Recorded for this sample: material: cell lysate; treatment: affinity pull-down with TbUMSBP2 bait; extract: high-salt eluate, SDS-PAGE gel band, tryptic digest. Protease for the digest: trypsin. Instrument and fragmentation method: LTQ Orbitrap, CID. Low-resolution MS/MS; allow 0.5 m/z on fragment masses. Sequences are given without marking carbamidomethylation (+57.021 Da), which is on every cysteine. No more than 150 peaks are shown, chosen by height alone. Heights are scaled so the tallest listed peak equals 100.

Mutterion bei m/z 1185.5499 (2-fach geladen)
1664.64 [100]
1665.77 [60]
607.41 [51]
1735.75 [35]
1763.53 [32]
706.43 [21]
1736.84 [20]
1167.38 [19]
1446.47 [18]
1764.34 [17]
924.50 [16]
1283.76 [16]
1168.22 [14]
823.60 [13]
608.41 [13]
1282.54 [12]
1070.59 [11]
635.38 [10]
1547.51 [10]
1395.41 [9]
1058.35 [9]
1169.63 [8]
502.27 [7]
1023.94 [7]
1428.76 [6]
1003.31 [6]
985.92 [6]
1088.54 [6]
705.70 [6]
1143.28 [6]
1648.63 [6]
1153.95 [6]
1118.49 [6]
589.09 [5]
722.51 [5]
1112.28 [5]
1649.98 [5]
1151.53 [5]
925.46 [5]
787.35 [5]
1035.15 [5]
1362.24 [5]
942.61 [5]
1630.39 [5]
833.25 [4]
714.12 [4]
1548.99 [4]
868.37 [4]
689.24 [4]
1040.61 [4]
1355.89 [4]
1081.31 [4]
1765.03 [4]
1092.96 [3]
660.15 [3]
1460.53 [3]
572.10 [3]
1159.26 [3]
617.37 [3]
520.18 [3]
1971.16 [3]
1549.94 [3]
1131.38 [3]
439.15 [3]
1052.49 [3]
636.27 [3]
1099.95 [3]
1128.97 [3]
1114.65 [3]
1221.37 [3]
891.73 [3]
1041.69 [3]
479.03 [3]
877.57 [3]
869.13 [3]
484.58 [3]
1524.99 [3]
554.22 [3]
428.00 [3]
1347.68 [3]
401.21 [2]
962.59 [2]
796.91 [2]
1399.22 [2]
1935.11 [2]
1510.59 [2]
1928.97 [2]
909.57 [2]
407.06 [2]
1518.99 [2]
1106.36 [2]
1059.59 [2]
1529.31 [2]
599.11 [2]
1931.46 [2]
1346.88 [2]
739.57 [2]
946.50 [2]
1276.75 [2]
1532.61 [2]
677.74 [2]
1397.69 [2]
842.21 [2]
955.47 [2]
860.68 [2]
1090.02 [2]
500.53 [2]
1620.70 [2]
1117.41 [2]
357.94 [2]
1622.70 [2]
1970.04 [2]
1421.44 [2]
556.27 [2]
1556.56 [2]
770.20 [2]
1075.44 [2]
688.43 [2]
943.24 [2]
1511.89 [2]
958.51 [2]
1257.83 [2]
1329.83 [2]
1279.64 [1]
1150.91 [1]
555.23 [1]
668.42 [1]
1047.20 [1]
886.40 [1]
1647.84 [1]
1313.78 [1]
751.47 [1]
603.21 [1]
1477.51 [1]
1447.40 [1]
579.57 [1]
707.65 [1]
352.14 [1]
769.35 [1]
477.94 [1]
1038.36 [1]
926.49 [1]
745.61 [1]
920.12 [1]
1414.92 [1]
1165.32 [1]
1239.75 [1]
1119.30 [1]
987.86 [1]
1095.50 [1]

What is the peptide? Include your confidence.
DGEVSFAPGDIVCVTTDPAYEK
ID confidence: 99%
Competing matches: none

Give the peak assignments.
401.21 b(4); 439.15 y(3); 607.41 y(5); 608.41 y(5) M+1; 635.38 b(6); 636.27 b(6) M+1; 706.43 b(7); 868.37 y(16)++; 924.50 y(8); 925.46 y(8) M+1; 1070.59 b(11)-H2O; 1088.54 b(11); 1169.63 b(12)-H2O; 1282.54 y(11); 1347.68 b(13); 1395.41 y(12); 1446.47 b(14); 1447.40 b(14) M+1; 1510.59 y(13); 1547.51 b(15); 1648.63 b(16); 1664.64 y(15); 1665.77 y(15) M+1; 1735.75 y(16); 1736.84 y(16) M+1; 1763.53 b(17); 1764.34 b(17) M+1

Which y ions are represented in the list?
y3, y5, y8, y11, y12, y13, y15 and y16.

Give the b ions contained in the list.
b4, b6, b7, b11, b13, b14, b15, b16 and b17.

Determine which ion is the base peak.
The peak at m/z 1664.64 is y(15): the last 15 residues (PGDIVCVTTDPAYEK), charge 1+.

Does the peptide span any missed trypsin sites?
No site was missed.